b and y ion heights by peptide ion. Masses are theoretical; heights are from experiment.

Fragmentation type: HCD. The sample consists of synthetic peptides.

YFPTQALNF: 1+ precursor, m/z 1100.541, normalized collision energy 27
280.129/4%[y2] 311.139/15%[b2] 393.213/3%[y3] 408.192/2%[b3] 464.250/1%[y4]
509.239/3%[b4] 592.309/11%[y5] 637.298/12%[b5] 693.357/3%[y6] 708.335/35%[b6]
790.409/100%[y7] 821.419/25%[b7] 935.462/8%[b8] 937.478/6%[y8]

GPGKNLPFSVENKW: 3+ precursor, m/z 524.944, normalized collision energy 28
155.081/11%[b2] 205.097/20%[y1] 212.103/2%[b3] 284.166/9%[b6++] 288.642/1%[y4++]
332.692/100%[b7++] 333.192/47%[y2] 338.177/21%[y5++] 340.198/11%[b4] 381.693/14%[y6++]
406.227/32%[b8++] 447.235/34%[y3] 449.743/27%[b9++] 454.241/8%[b5] 499.277/5%[b10++]
503.753/44%[y8++] 563.798/3%[b11++] 567.325/81%[b6] 576.278/73%[y4] 620.820/1%[b12++]
664.378/2%[b7] 675.346/40%[y5] 681.364/4%[y11++] 684.867/5%[b13++] 709.875/20%[y12++]
758.401/1%[y13++] 762.378/78%[y6] 811.446/22%[b8] 898.478/14%[b9] 909.446/26%[y7]
997.547/2%[b10] 1006.499/7%[y8] 1126.589/1%[b11] 1233.626/1%[y10] 1240.632/1%[b12]

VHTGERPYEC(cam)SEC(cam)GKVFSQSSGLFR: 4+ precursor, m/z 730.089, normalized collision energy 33
175.119/27%[y1] 237.135/89%[b2] 338.182/9%[b3] 492.293/14%[y4] 579.325/20%[y5]
615.272/10%[b10++] 666.357/42%[y6] 794.416/27%[y7] 809.355/6%[b21+++] 831.835/8%[b14++]
860.725/13%[y22+++] 881.448/71%[y8] 894.408/37%[y23+++] 945.417/9%[b16++] 1028.516/100%[y9]
1127.584/38%[y10]

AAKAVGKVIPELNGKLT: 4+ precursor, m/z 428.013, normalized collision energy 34
120.066/28%[y1] 143.081/23%[b2] 233.150/12%[y2] 271.176/13%[b3] 313.703/5%[b7++]
342.214/43%[b4] 361.245/13%[y3] 363.237/18%[b8++] 418.266/42%[y4] 419.779/100%[b9++]
441.282/43%[b5] 468.305/15%[b10++] 498.303/8%[b6] 532.309/55%[y5] 532.827/20%[b11++]
626.398/22%[b7] 645.393/5%[y6] 725.467/25%[b8] 795.490/3%[b16++] 838.551/23%[b9]

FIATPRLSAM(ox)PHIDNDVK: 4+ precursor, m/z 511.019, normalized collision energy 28
147.113/17%[y1] 246.181/46%[y2] 261.160/11%[b2] 332.197/1%[b3] 469.241/5%[y8++]
475.251/3%[y4] 536.944/5%[y14+++] 570.626/7%[y15+++] 590.278/3%[y5] 594.305/100%[y16+++]
601.324/1%[b11++] 632.000/18%[y17+++] 703.362/6%[y6] 804.912/4%[y14++] 840.421/1%[y7]
937.474/3%[y8]

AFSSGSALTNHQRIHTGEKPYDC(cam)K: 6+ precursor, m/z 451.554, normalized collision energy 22
147.113/11%[y1] 219.113/100%[b2] 306.145/22%[b3] 307.143/96%[y2] 341.647/39%[y5++]
450.198/21%[b5] 537.230/18%[b6] 544.603/34%[y13+++] 601.283/48%[b12++] 628.304/45%[y15+++]
661.987/70%[y16+++] 682.286/34%[y5] 699.681/56%[y17+++] 723.360/24%[y18+++]

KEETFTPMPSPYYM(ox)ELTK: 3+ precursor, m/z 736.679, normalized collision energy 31
147.113/13%[y1] 248.160/8%[y2] 258.145/6%[b2] 361.245/5%[y3] 368.679/8%[b6++]
387.187/3%[b3] 417.206/4%[b7++] 482.228/3%[y7++] 482.726/2%[b8++] 488.235/8%[b4]
490.287/5%[y4] 530.755/69%[y8++] 531.252/37%[b9++] 574.271/7%[y9++] 574.768/3%[b10++]
622.797/12%[y10++] 623.295/10%[b11++] 635.304/15%[b5] 637.323/11%[y5] 736.351/100%[b6]
800.386/25%[y6] 833.404/3%[b7] 963.449/19%[y7] 964.444/60%[b8] 1060.502/52%[y8]
1061.497/27%[b9] 1147.534/14%[y9] 1148.529/14%[b10] 1244.587/30%[y10] 1245.582/20%[b11]
1375.627/4%[y11] 1472.680/2%[y12]

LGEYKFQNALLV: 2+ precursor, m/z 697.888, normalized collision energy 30
118.086/8%[y1] 171.113/20%[b2] 231.170/100%[y2] 300.155/23%[b3] 463.219/10%[b4]
490.745/22%[b8++] 526.264/57%[b9++] 582.806/7%[b10++] 591.314/12%[b5] 738.382/7%[b6]
866.441/19%[b7] 980.484/9%[b8] 1051.521/58%[b9] 1164.605/54%[b10]

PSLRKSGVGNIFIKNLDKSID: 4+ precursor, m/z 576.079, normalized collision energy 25
134.045/53%[y1] 185.092/9%[b2] 247.129/26%[y2] 291.690/8%[b5++] 334.161/5%[y3]
335.206/6%[b6++] 363.716/3%[b7++] 402.709/16%[y7++] 413.251/28%[b8++] 419.575/5%[b12+++]
441.761/5%[b9++] 462.256/11%[y4] 466.756/28%[y8++] 498.783/20%[b10++] 499.968/5%[b14+++]
523.298/11%[y9++] 537.982/23%[b15+++] 555.325/98%[b11++] 577.283/33%[y5] 582.372/9%[b5]
596.832/14%[y10++] 614.019/28%[b17+++] 628.859/100%[b12++] 653.374/11%[y11++] 656.718/45%[b18+++]
669.404/10%[b6] 685.401/100%[b13++] 685.729/63%[b19+++] 690.367/23%[y6] 706.407/25%[y19+++]
710.396/5%[y12++] 735.418/79%[y20+++] 738.906/20%[y13++] 749.449/29%[b14++] 788.441/5%[y14++]
804.410/49%[y7] 860.467/6%[y16++] 932.505/21%[y8]

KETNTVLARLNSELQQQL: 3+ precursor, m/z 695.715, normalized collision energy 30
132.102/29%[y1] 258.145/3%[b2] 260.160/25%[y2] 359.193/3%[b3] 388.219/7%[y3]
507.291/4%[b9++] 563.833/3%[b10++] 620.854/14%[b11++] 728.891/100%[b13++] 785.433/85%[b14++]
849.463/90%[b15++] 913.492/31%[b16++] 914.500/11%[y16++] 977.521/12%[b17++]